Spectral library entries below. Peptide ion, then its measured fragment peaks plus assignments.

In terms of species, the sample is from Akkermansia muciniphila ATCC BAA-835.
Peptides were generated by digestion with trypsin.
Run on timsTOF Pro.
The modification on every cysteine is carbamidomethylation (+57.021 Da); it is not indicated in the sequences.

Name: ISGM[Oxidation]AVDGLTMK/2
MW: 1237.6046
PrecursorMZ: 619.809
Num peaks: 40
256.163 10
256.171 11
276.165 9
284.109 7
363.135 8 internal SGM[Oxidation]A
379.202 10 y3
391.238 8
405.181 6 b4
462.203 6
476.217 10 b5
492.234 10
528.255 10
549.305 11 y5
554.761 7
563.268 25 y11^2
563.304 7
576.296 7
597.262 8
612.254 8
664.333 28 y6
749.359 23
763.399 28 y7
771.311 7
777.396 9
820.397 39
834.437 27 y8
973.495 7
984.460 29
1037.486 37
1037.511 17
1038.494 43 y10
1054.479 14
1055.504 6
1125.524 23 y11
1174.613 16
1192.574 10
1220.533 23
1220.599 25
1238.614 100 prec
1239.505 29
Estimated confidence: confident

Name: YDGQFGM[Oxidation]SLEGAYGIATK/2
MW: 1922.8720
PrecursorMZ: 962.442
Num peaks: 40
319.197 7 y3
405.179 1
419.242 1
436.186 1
464.177 5 b4
489.312 1
533.278 2
548.209 2
583.249 3 a5
590.308 1
611.245 8 b5
626.247 2
668.265 3 b6
718.368 2
723.396 2 y7
727.359 2
780.334 2
780.420 2 y8
781.426 2
782.423 3
796.338 1
798.275 1 b7-NH3
815.301 2 b7
815.389 2
823.388 1 y16^2
824.377 2
825.360 2
833.387 2
881.409 1
883.377 2
904.434 3
909.461 4 y9
955.889 2
1109.579 2 y11
1707.760 3
1859.889 6
1890.855 4
1905.877 19
1923.878 100 prec
1926.777 7
Estimated confidence: confident